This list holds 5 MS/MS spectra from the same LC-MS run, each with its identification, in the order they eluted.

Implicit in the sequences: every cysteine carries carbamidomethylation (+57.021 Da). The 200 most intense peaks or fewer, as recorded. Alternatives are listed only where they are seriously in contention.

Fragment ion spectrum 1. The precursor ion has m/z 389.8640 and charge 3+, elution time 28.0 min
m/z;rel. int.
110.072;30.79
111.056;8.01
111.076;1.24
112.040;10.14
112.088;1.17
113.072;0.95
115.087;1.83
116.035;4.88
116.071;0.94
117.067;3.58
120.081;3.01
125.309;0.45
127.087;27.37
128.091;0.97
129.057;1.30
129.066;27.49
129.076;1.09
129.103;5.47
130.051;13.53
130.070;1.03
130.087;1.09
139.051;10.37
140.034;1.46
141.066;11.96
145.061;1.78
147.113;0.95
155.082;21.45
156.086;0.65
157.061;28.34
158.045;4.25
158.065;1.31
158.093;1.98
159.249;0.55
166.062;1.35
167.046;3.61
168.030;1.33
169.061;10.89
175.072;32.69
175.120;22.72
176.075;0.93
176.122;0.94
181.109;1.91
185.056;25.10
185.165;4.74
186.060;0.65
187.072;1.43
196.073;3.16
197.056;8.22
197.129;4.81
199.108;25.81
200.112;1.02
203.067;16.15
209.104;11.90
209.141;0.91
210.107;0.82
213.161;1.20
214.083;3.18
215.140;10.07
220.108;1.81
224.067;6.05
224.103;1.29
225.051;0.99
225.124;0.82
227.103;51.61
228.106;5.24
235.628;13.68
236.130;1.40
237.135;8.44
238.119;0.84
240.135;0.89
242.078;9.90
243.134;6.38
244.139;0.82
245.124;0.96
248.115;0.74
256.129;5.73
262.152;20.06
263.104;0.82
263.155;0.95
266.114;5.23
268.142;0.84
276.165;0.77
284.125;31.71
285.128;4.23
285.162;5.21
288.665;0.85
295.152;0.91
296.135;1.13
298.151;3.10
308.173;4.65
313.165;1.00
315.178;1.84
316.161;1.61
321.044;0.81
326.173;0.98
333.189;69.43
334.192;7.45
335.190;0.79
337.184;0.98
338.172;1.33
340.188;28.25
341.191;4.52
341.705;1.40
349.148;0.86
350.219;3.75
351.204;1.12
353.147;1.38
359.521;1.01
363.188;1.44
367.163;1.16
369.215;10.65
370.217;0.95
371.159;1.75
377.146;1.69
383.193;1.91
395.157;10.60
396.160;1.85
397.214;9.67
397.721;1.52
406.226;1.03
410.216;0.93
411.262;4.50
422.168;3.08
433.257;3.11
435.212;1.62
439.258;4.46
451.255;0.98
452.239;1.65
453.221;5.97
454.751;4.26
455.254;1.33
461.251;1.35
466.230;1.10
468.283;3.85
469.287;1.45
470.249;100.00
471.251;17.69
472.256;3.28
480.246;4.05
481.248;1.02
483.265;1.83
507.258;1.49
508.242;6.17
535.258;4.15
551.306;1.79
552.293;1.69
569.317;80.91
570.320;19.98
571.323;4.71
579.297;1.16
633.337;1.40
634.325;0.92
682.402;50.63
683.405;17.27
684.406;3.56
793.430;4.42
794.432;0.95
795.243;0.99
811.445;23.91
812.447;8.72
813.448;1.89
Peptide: N[Deamidated]SGPEIVHASR
How sure: very strong, 99%
Calculated monoisotopic mass: 1166.5680 Da
Intensity explained: 75%
Bonds covered: 9 of 10
Order not fixed by the main ion series: N1-S2
Ion assignments: 470.249 y4 | 569.317 y5 | 333.189 y3 | 227.103 int. PE | 682.402 y6 | 175.072 a2 | 284.125 int. GPE | 110.072 H immonium | 340.188 int. PEI | 127.087 int. GP-CO | 199.108 int. PE-CO | 185.056 b2-H2O | 811.445 y7 | 175.120 y1 | 155.082 int. GP | 262.152 y2 | 570.320 y5 iso1 | 471.251 y4 iso1 | 683.405 y6 iso1 | 203.067 b2 | 235.628 y4++ | 209.104 int. HA | 215.140 int. EI-CO | 242.078 b3-H2O | 812.447 y7 iso1 | 237.135 int. VH | 334.192 y3 iso1 | 243.134 int. EI | 453.221 y4-NH3 | 228.106 int. PE iso1 | 266.114 int. GPE-H2O | 285.162 y5++ | 185.165 int. IV-CO | 571.323 y5 iso2 | 308.173 int. VHA | 341.191 int. PEI iso1 | 439.258 int. PEIV | 793.430 y7-H2O | 454.751 y8++ | 285.128 int. GPE iso1 | 350.219 int. IVH | 117.067 int. SG-CO | 684.406 y6 iso2 | 472.256 y4 iso2 | 158.093 y1-NH3 | 181.109 int. HA-CO | 813.448 y7 iso2 | 315.178 y3-H2O | 483.265 y9++ | 551.306 y5-H2O | 145.061 int. SG | 371.159 int. SGPE | 552.293 y5-NH3 | 452.239 y4-H2O | 316.161 y3-NH3 | 236.130 y4++ iso1 | 341.705 y6++ | 455.254 y8++ iso1 | 111.076 H immonium iso1 | 213.161 int. IV | 112.088 R-NH3 immonium | 296.135 int. HAS | 406.226 y7++ | 200.112 int. PE-CO iso1 | 128.091 int. GP-CO iso1 | 245.124 y2-NH3 | 263.155 y2 iso1 | 794.432 y7-H2O iso1 | 176.122 y1 iso1 | 176.075 a2 iso1 | 209.141 int. VH-CO | 244.139 y2-H2O | 210.107 int. HA iso1 | 225.124 int. EI-H2O | 156.086 int. GP iso1 | 186.060 b2-H2O iso1

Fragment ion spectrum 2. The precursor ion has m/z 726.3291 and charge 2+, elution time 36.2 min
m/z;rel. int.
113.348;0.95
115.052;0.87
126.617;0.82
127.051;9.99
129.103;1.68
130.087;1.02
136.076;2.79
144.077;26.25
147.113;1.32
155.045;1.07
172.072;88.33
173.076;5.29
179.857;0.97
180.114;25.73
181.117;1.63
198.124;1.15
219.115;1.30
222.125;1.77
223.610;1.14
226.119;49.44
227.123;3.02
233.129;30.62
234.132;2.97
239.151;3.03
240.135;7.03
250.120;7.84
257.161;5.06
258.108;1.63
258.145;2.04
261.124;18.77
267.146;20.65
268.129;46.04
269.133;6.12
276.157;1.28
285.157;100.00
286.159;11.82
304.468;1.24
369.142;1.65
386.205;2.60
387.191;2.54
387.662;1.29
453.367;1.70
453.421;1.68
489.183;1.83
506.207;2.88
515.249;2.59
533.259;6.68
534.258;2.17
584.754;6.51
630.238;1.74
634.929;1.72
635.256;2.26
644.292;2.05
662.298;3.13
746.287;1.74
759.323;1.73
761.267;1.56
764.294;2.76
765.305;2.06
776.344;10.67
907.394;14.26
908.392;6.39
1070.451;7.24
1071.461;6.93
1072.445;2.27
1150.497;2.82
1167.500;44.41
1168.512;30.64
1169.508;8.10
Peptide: NGIPYMNEEQEK
How sure: very strong, 99%
Calculated monoisotopic mass: 1450.6398 Da
Intensity explained: 75%
Bonds covered: 8 of 11
Order not fixed by the main ion series: N1-G2, Y5-M6, E9-Q10
Ion assignments: 285.157 b3 | 172.072 b2 | 268.129 b3-NH3 | 1167.500 y9 | 1168.512 y9 iso1 | 233.129 int. PY-CO | 144.077 a2 | 267.146 b3-H2O | 261.124 int. PY | 286.159 b3 iso1 | 776.344 y6 | 1169.508 y9 iso2 | 1070.451 y8 | 1071.461 y8 iso1 | 533.259 y4 | 269.133 b3-NH3 iso1 | 173.076 b2 iso1 | 257.161 a3 | 662.298 y5 | 234.132 int. PY-CO iso1 | 506.207 int. PYMN | 136.076 Y immonium | 764.294 int. PYMNEE | 386.205 y3-H2O | 515.249 y4-H2O | 387.191 y3-NH3 | 534.258 y4 iso1 | 644.292 y5-H2O | 258.145 y2-H2O | 759.323 y6-NH3 | 129.103 y1-H2O | 258.108 int. EQ | 147.113 y1 | 276.157 y2 | 155.045 b2-NH3 | 130.087 y1-NH3

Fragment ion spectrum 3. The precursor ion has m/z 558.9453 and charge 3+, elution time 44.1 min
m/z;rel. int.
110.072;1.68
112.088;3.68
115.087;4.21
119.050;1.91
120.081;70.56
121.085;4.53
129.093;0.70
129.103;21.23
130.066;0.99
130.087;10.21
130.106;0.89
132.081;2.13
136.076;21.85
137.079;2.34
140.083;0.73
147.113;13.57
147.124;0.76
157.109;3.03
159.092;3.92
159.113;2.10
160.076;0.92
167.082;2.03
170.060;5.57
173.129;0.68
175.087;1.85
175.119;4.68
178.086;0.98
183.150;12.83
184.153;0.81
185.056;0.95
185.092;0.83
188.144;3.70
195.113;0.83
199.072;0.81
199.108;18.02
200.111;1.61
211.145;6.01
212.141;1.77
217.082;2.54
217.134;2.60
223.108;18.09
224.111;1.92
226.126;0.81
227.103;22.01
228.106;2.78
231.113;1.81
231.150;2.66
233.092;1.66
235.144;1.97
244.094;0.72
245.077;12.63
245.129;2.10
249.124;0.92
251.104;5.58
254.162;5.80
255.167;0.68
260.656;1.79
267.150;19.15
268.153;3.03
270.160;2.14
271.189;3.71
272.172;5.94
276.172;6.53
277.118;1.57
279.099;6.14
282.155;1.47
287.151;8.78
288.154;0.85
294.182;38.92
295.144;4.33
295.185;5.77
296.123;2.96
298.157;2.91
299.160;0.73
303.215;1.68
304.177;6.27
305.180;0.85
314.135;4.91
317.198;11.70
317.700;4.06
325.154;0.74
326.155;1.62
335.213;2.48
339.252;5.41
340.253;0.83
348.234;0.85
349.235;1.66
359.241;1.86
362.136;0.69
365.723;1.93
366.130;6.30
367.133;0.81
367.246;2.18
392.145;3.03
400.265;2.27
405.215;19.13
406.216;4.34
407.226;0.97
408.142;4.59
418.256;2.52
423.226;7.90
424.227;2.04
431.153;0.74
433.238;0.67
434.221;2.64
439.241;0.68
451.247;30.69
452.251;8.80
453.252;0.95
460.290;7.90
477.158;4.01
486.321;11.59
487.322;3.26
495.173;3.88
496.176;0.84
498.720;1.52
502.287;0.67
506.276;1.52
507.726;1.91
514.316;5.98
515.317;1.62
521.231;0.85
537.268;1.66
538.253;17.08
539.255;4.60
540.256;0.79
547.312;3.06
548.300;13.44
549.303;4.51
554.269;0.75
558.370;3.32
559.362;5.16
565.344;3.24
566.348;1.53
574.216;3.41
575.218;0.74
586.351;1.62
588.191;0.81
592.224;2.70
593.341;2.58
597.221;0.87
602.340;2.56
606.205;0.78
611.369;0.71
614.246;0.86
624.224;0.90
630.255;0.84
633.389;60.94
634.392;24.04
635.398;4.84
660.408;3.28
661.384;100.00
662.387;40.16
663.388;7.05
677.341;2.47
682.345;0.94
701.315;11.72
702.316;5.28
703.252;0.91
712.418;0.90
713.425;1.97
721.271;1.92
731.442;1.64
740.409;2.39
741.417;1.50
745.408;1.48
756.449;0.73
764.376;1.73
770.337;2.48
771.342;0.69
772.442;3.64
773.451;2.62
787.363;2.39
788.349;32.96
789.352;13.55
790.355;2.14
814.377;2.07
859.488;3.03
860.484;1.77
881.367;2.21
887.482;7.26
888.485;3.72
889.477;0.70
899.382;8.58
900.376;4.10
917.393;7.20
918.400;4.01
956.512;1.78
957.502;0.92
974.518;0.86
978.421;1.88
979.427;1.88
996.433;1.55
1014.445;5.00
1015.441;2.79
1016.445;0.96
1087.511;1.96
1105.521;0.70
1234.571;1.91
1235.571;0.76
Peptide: FFRPLPESYDQ[Deamidated]FK
How sure: very strong, 99%
Calculated monoisotopic mass: 1673.8090 Da
Intensity explained: 78%
Bonds covered: 12 of 12
Order not fixed by the main ion series: none
Ion assignments: 661.384 b5 | 120.081 F immonium | 633.389 a5 | 662.387 b5 iso1 | 294.182 y2 | 788.349 y6 | 451.247 b3 | 634.392 a5 iso1 | 227.103 int. PE | 136.076 Y immonium | 129.103 y1-H2O | 267.150 a2 | 405.215 y3-H2O | 223.108 int. SY-CO | 199.108 int. PE-CO | 538.253 y4 | 147.113 y1 | 789.352 y6 iso1 | 548.300 b4 | 183.150 int. PL-CO | 245.077 int. DQ[Deamidated] | 701.315 y5 | 130.087 y1-NH3 | 452.251 b3 iso1 | 899.382 y7-H2O | 423.226 y3 | 887.482 b7 | 917.393 y7 | 663.388 b5 iso2 | 276.172 y2-H2O | 366.130 int. SYD | 304.177 int. FR | 279.099 int. YD | 211.145 int. PL | 514.316 int. FRPL | 254.162 int. RP | 295.185 y2 iso1 | 251.104 int. SY | 702.316 y5 iso1 | 1014.445 y8 | 314.135 int. PES | 635.398 a5 iso2 | 539.255 y4 iso1 | 408.142 int. YDQ[Deamidated] | 121.085 F immonium iso1 | 549.303 b4 iso1 | 406.216 y3-H2O iso1 | 295.144 b2 | 918.400 y7 iso1 | 495.173 int. ESYD | 888.485 b7 iso1 | 112.088 R-NH3 immonium | 859.488 a7 | 392.145 int. DQ[Deamidated]F | 268.153 a2 iso1 | 296.123 int. PES-H2O | 1015.441 y8 iso1 | 228.106 int. PE iso1 | 592.224 int. PESYD | 434.221 b3-NH3 | 217.082 int. ES | 770.337 y6-H2O | 137.079 Y immonium iso1 | 367.246 int. RPL | 790.355 y6 iso2 | 424.227 y3 iso1 | 721.271 int. PESYDQ[Deamidated] | 224.111 int. SY-CO iso1 | 507.726 y8++ | 860.484 a7 iso1 | 764.376 y12++ | 233.092 int. SY-H2O | 515.317 int. FRPL iso1 | 200.111 int. PE-CO iso1 | 277.118 int. Q[Deamidated]F | 996.433 y8-H2O | 498.720 y8-H2O++ | 1016.445 y8 iso2 | 453.252 b3 iso2 | 249.124 int. Q[Deamidated]F-CO | 130.106 y1-H2O iso1 | 974.518 b8 | 305.180 int. FR iso1 | 521.231 y4-NH3 | 496.176 int. ESYD iso1 | 184.153 int. PL-CO iso1 | 226.126 b3++ | 199.072 int. ES-H2O | 367.133 int. SYD iso1 | 540.256 y4 iso2 | 771.342 y6-H2O iso1 | 255.167 int. RP iso1 | 433.238 b3-H2O

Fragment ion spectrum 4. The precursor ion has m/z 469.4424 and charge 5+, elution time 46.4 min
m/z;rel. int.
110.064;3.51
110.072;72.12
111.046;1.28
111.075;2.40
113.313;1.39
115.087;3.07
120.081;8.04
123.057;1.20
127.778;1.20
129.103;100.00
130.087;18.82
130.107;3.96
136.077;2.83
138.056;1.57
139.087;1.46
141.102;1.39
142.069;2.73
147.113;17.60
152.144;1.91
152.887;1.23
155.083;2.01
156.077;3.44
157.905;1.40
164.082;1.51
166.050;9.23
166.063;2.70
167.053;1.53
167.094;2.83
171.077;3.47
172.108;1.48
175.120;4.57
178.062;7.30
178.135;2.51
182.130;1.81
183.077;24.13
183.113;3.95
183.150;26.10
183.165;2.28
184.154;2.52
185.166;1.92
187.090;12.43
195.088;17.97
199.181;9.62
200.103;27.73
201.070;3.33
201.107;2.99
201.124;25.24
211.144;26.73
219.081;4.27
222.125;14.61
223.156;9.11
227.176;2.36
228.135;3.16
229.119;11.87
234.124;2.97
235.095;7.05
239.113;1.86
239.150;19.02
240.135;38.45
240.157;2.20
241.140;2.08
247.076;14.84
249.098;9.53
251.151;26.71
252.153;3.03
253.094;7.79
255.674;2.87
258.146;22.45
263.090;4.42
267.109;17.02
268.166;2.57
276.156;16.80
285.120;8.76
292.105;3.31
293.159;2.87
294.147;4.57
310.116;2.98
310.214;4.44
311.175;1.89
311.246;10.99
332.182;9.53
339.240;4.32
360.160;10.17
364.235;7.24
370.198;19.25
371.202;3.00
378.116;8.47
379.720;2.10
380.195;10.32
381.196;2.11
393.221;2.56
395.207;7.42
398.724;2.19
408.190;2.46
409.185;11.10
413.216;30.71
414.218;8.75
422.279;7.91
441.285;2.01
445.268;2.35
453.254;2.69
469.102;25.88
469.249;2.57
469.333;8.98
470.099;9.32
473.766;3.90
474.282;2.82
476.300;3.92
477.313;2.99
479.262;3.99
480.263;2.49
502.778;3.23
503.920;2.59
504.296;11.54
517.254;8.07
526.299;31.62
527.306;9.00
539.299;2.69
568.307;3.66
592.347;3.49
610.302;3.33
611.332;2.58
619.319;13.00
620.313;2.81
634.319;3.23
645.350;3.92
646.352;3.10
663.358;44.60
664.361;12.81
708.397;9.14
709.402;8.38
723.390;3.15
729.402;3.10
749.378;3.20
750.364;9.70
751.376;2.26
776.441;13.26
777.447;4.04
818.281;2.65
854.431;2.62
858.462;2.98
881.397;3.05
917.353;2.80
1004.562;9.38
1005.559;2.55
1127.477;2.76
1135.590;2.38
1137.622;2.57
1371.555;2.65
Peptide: AQKPLVGHN[Deamidated]MMMDLLHLHEK
How sure: very strong, 99%
Calculated monoisotopic mass: 2342.1697 Da
Intensity explained: 50%
Bonds covered: 11 of 19
Order not fixed by the main ion series: A1-Q2, K3-N9
Ion assignments: 129.103 y1-H2O | 110.072 H immonium | 663.358 y5 | 526.299 y4 | 413.216 y3 | 200.103 b2 | 183.077 b2-NH3 | 258.146 y2-H2O | 130.087 y1-NH3 | 147.113 y1 | 276.156 y2 | 776.441 y6 | 619.319 int. PLVGHN[Deamidated] | 664.361 y5 iso1 | 504.296 int. PLVGH | 409.185 int. VGHN[Deamidated] | 380.195 int. LHE | 360.160 int. MDL | 332.182 y5++ | 1004.562 y8 | 527.306 y4 iso1 | 414.218 y3 iso1 | 378.116 int. N[Deamidated]MM | 517.254 int. HLHE | 395.207 y3-H2O | 364.235 int. LLH | 310.214 int. PLV | 339.240 int. KPL | 777.447 y6 iso1 | 479.262 int. DLLH | 130.107 y1-H2O iso1 | 645.350 y5-H2O | 473.766 b9++ | 568.307 y9++ | 502.778 y8++ | 646.352 y5-H2O iso1 | 201.107 b2 iso1 | 310.116 int. GHN[Deamidated] | 1005.559 y8 iso1 | 480.263 int. DLLH iso1 | 111.075 H immonium iso1 | 1135.590 y9 | 445.268 y7++ | 381.196 int. LHE iso1 | 379.720 y6-H2O++ | 311.175 b3-NH3 | 172.108 a2

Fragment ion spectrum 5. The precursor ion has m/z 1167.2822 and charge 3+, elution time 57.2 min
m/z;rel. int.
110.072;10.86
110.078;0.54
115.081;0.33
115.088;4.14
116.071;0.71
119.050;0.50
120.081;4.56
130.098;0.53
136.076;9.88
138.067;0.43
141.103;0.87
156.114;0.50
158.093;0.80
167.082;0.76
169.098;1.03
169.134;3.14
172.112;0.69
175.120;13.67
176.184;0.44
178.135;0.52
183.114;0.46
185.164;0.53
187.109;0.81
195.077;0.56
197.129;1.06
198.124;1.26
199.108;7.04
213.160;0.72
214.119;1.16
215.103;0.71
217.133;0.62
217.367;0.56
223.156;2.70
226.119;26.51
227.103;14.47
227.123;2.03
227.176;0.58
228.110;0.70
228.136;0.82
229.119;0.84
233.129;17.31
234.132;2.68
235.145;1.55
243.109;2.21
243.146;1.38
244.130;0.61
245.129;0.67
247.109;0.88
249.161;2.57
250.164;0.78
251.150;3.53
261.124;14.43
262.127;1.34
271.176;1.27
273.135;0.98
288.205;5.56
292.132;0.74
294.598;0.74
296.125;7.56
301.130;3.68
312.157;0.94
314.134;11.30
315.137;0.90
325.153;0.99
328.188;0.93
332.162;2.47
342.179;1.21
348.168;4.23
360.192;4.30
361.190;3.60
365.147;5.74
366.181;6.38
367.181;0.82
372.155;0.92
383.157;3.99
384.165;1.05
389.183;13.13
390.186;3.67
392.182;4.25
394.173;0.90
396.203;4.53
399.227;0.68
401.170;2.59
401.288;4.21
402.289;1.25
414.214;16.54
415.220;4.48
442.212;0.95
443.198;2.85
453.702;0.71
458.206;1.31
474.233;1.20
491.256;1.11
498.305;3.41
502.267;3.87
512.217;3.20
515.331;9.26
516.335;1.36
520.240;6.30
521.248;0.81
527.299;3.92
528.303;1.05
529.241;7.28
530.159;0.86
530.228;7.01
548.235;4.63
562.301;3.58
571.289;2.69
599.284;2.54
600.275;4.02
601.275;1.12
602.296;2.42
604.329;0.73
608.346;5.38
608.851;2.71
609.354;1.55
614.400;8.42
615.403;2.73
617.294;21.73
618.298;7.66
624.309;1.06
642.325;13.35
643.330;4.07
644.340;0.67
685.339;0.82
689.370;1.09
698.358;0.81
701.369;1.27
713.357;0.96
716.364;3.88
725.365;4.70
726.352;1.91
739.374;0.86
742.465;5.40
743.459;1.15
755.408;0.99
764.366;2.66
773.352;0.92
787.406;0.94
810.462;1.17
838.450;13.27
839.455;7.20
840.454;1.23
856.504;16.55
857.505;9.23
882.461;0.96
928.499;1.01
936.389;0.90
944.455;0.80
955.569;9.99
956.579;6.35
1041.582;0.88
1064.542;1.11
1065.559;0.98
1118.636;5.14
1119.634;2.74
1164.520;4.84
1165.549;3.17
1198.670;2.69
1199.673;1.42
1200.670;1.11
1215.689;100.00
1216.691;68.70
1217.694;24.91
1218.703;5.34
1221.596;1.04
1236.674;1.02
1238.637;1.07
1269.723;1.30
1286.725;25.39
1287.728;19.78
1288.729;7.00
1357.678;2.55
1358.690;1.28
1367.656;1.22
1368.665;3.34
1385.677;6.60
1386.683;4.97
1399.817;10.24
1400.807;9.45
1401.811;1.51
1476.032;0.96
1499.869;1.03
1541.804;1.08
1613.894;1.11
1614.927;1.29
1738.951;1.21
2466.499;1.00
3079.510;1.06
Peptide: IYHIDPVPESSFPQYLDVLAPYVNQVNLIR
How sure: very strong, 99%
Calculated monoisotopic mass: 3498.8187 Da
Intensity explained: 85%
Bonds covered: 20 of 29
Order not fixed by the main ion series: I1-H3, P8-E9, S10-F12, P13-L16, D17-V18
Ion assignments: 1215.689 y10 | 1216.691 y10 iso1 | 226.119 int. PQ | 1286.725 y11 | 1217.694 y10 iso2 | 617.294 int. PQYLD | 1287.728 y11 iso1 | 233.129 int. PY-CO | 856.504 y7 | 414.214 b3 | 227.103 int. PE | 261.124 int. PY | 175.120 y1 | 642.325 b5 | 838.450 b7 | 389.183 int. PQY | 314.134 int. PES | 110.072 H immonium | 1399.817 y12 | 955.569 y8 | 136.076 Y immonium | 515.331 y4 | 857.505 y7 iso1 | 614.400 y5 | 618.298 int. PQYLD iso1 | 296.125 int. PES-H2O | 529.241 int. YHID | 839.455 b7 iso1 | 199.108 int. PE-CO | 1288.729 y11 iso2 | 1385.677 b12 | 366.181 int. HID | 956.579 y8 iso1 | 520.240 int. QYLD | 288.205 y2 | 742.465 y6 | 608.346 y10++ | 1218.703 y10 iso3 | 1118.636 y9 | 1386.683 b12 iso1 | 548.235 int. PESSF | 120.081 F immonium | 396.203 b3-H2O | 415.220 b3 iso1 | 360.192 int. PYV | 392.182 int. YLD | 401.288 y3 | 643.330 b5 iso1 | 527.299 b4 | 716.364 int. PQYLDV | 502.267 int. PQYL | 301.130 int. YH | 390.186 int. PQY iso1 | 361.190 b6-H2O++ | 251.150 int. HI | 498.305 y4-NH3 | 169.134 int. PV-CO | 1119.634 y9 iso1 | 615.403 y5 iso1 | 608.851 y10++ iso1 | 223.156 int. HI-CO | 1198.670 y10-NH3 | 234.132 int. PY-CO iso1 | 401.170 int. PESS | 249.161 a2 | 1357.678 a12 | 332.162 int. SFP | 602.296 int. PYVNQ | 243.109 int. NQ | 227.123 int. PQ iso1 | 609.354 y10++ iso2 | 1199.673 y10-NH3 iso1 | 516.335 y4 iso1 | 262.127 int. PY iso1 | 1358.690 a12 iso1 | 271.176 y2-NH3 | 198.124 int. PQ-CO | 402.289 y3 iso1 | 840.454 b7 iso2 | 1367.656 b12-H2O | 342.179 int. VNQ | 474.233 int. PYVN | 214.119 int. VN | 1064.542 b9 | 1200.670 y10-NH3 iso2 | 1613.894 y14 | 197.129 int. PV | 624.309 b5-H2O | 528.303 b4 iso1 | 169.098 int. AP | 273.135 int. YH-CO | 312.157 int. DPV | 328.188 int. LDV | 315.137 int. PES iso1 | 141.103 int. AP-CO | 739.374 b6 | 229.119 int. ID | 228.136 int. QV | 367.181 int. HID iso1 | 187.109 int. DV-CO | 521.248 int. QYLD iso1 | 158.093 y1-NH3 | 250.164 a2 iso1 | 292.132 int. QY | 213.160 int. VL | 215.103 int. DV | 399.227 int. DVLA | 245.129 int. FP | 217.133 int. FP-CO | 227.176 int. LI | 185.164 int. VL-CO

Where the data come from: The analysed material came from Homo sapiens. Digestion was done with trypsin. Peptides were fragmented with HCD.